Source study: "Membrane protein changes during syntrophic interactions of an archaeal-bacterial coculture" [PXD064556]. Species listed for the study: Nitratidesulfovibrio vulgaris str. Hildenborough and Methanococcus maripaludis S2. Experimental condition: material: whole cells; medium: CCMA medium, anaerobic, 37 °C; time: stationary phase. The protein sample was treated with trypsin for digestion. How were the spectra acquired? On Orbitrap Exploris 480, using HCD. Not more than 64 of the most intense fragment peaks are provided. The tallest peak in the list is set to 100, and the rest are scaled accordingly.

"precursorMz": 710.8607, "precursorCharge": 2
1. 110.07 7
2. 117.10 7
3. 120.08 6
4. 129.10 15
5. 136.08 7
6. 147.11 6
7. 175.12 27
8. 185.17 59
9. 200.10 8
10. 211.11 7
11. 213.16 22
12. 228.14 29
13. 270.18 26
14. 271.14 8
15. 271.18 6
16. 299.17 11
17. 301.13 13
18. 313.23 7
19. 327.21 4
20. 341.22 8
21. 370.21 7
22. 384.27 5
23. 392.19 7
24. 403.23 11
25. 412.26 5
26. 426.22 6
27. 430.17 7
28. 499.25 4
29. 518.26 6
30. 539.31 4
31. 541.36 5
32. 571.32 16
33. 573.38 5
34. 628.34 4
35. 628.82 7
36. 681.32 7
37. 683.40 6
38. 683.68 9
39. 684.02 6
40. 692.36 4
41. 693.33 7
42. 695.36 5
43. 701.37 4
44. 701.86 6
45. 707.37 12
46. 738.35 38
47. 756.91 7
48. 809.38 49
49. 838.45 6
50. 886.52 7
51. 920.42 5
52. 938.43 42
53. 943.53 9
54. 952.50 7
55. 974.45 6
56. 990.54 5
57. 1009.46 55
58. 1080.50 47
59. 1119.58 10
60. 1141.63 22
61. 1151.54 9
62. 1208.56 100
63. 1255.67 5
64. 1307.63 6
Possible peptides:
1. IVGAAAEAGYDLDR (99%)
Elemental formula: C61H97N17O22; Theoretical neutral mass: 1419.6994 Da; Error: +5.2 ppm; Protein: phosphoenolpyruvate--glycerone phosphotransferase (DVU_0979, Q72DF0); Residues: 158-171; Organism: Nitratidesulfovibrio vulgaris; Neutral mass: 1419.707 Da; Residues the ladder does not order: L12-D13
Fragment ions:
| m/z | ion |
|---|---|
| 136.08 | immonium Y |
| 175.12 | y1 |
| 185.17 | a2 |
| 200.10 | GAA internal |
| 213.16 | b2 |
| 228.14 | VGA internal |
| 270.18 | b3 |
| 271.14 | GAAA internal |
| 299.17 | VGAA internal |
| 313.23 | a4 |
| 341.22 | b4 |
| 392.19 | YDL internal |
| 403.23 | y3 |
| 412.26 | b5 |
| 518.26 | y4 |
| 681.32 | y5 |
| 738.35 | y6 |
| 809.38 | y7 |
| 920.42 | y8-H2O |
| 938.43 | y8 |
| 1009.46 | y9 |
| 1080.50 | y10 |
| 1151.54 | y11 |
| 1208.56 | y12 |
| 1307.63 | y13 |